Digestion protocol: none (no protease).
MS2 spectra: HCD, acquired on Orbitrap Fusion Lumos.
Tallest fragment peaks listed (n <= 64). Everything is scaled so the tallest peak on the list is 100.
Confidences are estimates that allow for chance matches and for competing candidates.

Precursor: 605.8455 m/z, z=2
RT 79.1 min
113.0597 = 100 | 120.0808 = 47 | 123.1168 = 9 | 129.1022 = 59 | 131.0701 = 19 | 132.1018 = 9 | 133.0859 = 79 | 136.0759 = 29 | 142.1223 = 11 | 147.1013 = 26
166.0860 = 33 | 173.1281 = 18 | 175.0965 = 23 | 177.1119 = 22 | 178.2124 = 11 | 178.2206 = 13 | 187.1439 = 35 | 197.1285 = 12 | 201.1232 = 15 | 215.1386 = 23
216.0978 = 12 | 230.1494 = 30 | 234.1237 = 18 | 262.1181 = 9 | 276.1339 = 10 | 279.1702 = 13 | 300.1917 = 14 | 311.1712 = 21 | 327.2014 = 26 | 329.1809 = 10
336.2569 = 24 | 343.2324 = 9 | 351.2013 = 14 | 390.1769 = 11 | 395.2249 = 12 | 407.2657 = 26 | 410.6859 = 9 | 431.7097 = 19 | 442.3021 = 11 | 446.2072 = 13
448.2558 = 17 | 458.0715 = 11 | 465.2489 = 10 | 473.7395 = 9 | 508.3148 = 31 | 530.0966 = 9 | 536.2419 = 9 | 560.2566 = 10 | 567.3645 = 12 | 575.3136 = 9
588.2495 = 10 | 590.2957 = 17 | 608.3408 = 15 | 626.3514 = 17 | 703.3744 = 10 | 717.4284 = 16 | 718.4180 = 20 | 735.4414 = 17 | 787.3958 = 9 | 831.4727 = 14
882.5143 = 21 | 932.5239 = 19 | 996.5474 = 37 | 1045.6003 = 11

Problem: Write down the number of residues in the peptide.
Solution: Peptide length = 10 residues.

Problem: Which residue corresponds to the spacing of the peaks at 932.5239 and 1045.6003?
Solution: The observed gap, 113.0764, agrees with the residue mass of leucine or isoleucine (L/I), 113.0841.

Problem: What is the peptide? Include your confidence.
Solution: LTNFQVTKLF
Probability: 99%

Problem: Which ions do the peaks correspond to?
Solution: 120.0808 (imm. F), 166.0860 (y1), 187.1439 (a2), 197.1285 (b2-H2O), 215.1386 (b2), 279.1702 (y2), 311.1712 (b3-H2O), 329.1809 (b3), 343.2324 (TKL internal), 390.1769 (NFQ internal), 407.2657 (y3), 442.3021 (VTKL internal), 508.3148 (y4), 703.3744 (b6), 717.4284 (y6-H2O), 718.4180 (y6-NH3), 735.4414 (y6), 787.3958 (b7-NH3), 882.5143 (y7), 932.5239 (b8), 996.5474 (y8), 1045.6003 (b9)

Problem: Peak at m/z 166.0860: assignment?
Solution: At m/z 166.0860: y1, corresponding to the last residue (F), charge 1+.